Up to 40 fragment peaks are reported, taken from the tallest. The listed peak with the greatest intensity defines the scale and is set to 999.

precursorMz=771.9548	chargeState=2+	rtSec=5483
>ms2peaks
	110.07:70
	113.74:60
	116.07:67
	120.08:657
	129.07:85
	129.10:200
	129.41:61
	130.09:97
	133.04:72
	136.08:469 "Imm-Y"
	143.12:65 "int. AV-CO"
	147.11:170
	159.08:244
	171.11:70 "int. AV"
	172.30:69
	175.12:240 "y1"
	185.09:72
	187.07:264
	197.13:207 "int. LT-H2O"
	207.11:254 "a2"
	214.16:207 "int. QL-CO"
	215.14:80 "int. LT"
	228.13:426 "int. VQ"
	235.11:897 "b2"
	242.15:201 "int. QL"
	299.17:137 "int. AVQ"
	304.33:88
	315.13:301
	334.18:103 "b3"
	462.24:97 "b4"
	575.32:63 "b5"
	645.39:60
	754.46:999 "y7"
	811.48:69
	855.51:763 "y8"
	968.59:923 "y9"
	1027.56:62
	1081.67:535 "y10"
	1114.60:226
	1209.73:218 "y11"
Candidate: YAVQLLTPANLLAR, 99%
Modified residues: none
Calculated monoisotopic mass: 1541.8930 Da
Precursor error: +1.4 ppm
Matched intensity: 70%
Bonds covered: 7 of 13
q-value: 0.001
Stretches of unproven order: Y1-A2, P8-A13

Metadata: Enzyme used for proteolysis: trypsin. The peptides were measured on Q Exactive.